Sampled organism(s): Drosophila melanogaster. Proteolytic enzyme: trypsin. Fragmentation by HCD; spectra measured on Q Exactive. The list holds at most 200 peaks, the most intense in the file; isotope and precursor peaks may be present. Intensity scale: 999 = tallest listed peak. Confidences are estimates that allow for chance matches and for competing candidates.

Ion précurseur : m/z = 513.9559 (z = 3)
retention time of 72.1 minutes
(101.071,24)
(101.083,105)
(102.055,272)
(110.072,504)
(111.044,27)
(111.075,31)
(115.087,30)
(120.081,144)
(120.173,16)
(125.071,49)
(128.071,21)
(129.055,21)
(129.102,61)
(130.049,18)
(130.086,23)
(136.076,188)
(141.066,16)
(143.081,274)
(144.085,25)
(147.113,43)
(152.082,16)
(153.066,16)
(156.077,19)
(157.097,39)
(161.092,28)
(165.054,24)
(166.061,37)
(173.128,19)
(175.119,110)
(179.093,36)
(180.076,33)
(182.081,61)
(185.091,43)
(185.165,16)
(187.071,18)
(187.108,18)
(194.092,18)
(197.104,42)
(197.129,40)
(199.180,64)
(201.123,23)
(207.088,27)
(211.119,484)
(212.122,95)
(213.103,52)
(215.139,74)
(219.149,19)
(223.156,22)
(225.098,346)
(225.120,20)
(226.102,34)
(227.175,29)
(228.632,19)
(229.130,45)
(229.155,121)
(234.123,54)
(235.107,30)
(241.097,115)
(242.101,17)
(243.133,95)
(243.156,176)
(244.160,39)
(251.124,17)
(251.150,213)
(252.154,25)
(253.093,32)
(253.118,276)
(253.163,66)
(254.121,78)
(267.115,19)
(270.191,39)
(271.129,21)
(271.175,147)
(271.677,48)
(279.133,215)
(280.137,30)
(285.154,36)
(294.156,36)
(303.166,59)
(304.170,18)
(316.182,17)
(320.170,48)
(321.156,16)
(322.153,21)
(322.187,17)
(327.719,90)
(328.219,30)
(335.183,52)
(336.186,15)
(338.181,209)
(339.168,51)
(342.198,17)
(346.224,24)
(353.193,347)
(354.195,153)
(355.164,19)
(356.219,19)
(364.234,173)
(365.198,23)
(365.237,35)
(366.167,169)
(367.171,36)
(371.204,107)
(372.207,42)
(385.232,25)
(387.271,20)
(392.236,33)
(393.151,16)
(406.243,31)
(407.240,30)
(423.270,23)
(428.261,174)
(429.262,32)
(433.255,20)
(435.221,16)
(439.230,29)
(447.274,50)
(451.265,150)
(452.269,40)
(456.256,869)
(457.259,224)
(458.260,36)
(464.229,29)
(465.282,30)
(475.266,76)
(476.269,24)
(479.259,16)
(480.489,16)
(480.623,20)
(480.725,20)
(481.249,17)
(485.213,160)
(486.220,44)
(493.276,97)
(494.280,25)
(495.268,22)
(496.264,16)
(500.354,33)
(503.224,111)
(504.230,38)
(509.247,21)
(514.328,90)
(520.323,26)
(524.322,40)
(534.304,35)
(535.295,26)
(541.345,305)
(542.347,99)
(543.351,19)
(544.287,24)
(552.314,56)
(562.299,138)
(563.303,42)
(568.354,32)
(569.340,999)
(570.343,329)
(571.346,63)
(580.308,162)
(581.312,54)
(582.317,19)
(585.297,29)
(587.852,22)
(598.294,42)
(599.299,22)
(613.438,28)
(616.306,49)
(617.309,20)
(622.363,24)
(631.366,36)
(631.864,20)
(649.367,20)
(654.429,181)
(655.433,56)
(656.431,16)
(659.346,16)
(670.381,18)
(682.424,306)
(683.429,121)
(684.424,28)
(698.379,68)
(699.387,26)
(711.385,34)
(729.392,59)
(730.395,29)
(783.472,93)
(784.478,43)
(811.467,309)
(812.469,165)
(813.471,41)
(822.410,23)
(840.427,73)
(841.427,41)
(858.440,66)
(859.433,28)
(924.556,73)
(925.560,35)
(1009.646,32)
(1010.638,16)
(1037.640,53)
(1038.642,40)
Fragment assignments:
y1	182.081
y2	279.133
y3	366.167
y4	503.224
y5	616.306
y6	729.392
y6++	365.198
y7	858.440
b2	270.191
b4	456.256
b4++	228.632
b5	569.340
b6	682.424
b7	811.467
b8	924.556
b9	1037.640
b10++	587.852
b11++	631.366
y4-H2O	485.213
y5-H2O	598.294
y6-H2O	711.385
y7-H2O	840.427
b2-NH3	253.163
b4-NH3	439.230
b5-NH3	552.314
b11-H2O++	622.363
a4	428.261
a5	541.345
a6	654.429
a7	783.472
a9	1009.646
internal IHS-H2O	320.170
internal HSP	322.153
internal IHS	338.181
internal EIL	356.219
internal LIH	364.234
internal LIHS	451.265
internal ELIH	493.276
immonium E	102.055
immonium H	110.072
immonium Y	136.076
immonium H M+1	111.075
y2 M+1	280.137
internal LIH M+1	365.237
y3 M+1	367.171
a4 M+1	429.262
internal LIHS M+1	452.269
b4 M+1	457.259
b4 M+2	458.260
y4-H2O M+1	486.220
internal ELIH M+1	494.280
y4 M+1	504.230
a5 M+1	542.347
a5 M+2	543.351
b5 M+1	570.343
b5 M+2	571.346
y5-H2O M+1	599.299
y5 M+1	617.309
b11++ M+1	631.864
a6 M+1	655.433
a6 M+2	656.431
b6 M+1	683.429
y6 M+1	730.395
a7 M+1	784.478
b7 M+1	812.469
b7 M+2	813.471
y7-H2O M+1	841.427
b8 M+1	925.560
b9 M+1	1038.642
Likeliest peptide: LRGEILELIHSPY
Confidence in the match: 0.99
Mods: none
Elemental formula: C71H114N18O20
Theoretical neutral mass: 1538.8457 Da
Precursor mass error: +0.1 ppm
Matched intensity: 54%
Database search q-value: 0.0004
Protein: Zinc finger protein ZIPIC (ZIPIC, Q9VAB8)
Location: 71-83
Protein's organism: Drosophila melanogaster
Neutral mass: 1538.846 Da
Specificity: one end was not made by the enzyme